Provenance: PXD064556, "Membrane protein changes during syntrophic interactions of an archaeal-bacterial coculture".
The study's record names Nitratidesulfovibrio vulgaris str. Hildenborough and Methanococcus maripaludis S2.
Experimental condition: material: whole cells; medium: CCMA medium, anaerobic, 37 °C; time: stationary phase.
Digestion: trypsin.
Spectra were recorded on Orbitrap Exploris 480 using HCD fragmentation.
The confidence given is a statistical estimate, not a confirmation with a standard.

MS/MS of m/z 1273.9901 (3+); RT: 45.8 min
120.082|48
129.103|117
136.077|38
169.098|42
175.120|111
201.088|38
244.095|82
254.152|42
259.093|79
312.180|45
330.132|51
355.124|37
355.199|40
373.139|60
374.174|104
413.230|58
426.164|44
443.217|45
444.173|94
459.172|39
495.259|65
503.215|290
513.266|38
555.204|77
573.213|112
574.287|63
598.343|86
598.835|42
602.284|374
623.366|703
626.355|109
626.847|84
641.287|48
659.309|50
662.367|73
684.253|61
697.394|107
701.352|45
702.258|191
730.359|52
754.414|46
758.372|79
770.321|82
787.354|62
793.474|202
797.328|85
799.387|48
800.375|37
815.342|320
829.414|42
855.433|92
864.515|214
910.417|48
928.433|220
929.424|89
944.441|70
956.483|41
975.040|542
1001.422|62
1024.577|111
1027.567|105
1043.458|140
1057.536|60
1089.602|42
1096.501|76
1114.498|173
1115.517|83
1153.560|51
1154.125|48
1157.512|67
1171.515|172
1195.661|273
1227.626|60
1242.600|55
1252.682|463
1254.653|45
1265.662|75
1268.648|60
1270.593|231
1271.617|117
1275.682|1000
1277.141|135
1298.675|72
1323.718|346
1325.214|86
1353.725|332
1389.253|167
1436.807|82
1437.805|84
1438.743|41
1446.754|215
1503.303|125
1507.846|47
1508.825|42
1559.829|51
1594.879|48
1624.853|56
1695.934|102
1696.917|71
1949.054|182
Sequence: GGEEAEELLDAGVPFEEVPGVTSAIAGPAYAGIPLTHR, high
Mods: none
Formula: C170H263N43O57
Theoretical neutral mass: 3818.9003 Da
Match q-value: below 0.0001
Neutral mass: 3818.948 Da
Marked peaks: Imm-F 120.08 | Imm-Y 136.08 | int(PA) 169.10 | y1+ 175.12 | int(EA) 201.09 | b3+ 244.10 | int(GVP) 254.15 | int(EE) 259.09 | y2+ 312.18 | int(EEA) 330.13 | b4-H2O+ 355.12 | int(PGVT) 355.20 | b4+ 373.14 | int(PFE) 374.17 | y3+ 413.23 | b5-H2O+ 426.16 | int(AEEL) 443.22 | b5+ 444.17 | int(EEAE) 459.17 | int(PFEE) 503.22 | int(PGVTSA) 513.27 | b6-H2O+ 555.20 | b6+ 573.21 | y11++ 598.34 | int(PFEEV) 602.28 | y5+ 623.37 | y12++ 626.85 | y13++ 662.37 | b7-H2O+ 684.25 | b7+ 702.26 | y15++ 754.41 | a8+ 787.35 | y7+ 793.47 | b8-H2O+ 797.33 | b8+ 815.34 | y8+ 864.52 | b9-H2O+ 910.42 | b9+ 928.43 | y20++ 975.04 | y21++ 1024.58 | y9+ 1027.57 | b10+ 1043.46 | b11-H2O+ 1096.50 | b11+ 1114.50 | b12+ 1171.52 | y11+ 1195.66 | a13+ 1242.60 | y12+ 1252.68 | b13+ 1270.59 | y25++ 1275.68 | y13+ 1323.72 | y26++ 1325.21 | y27++ 1353.73 | y28++ 1389.25 | y14+ 1436.81 | y14+ M+1 1437.81 | y29++ 1446.75 | y30++ 1503.30 | y15+ 1507.85 | y31++ 1559.83 | y16+ 1594.88 | y17+ 1695.93 | y20+ 1949.05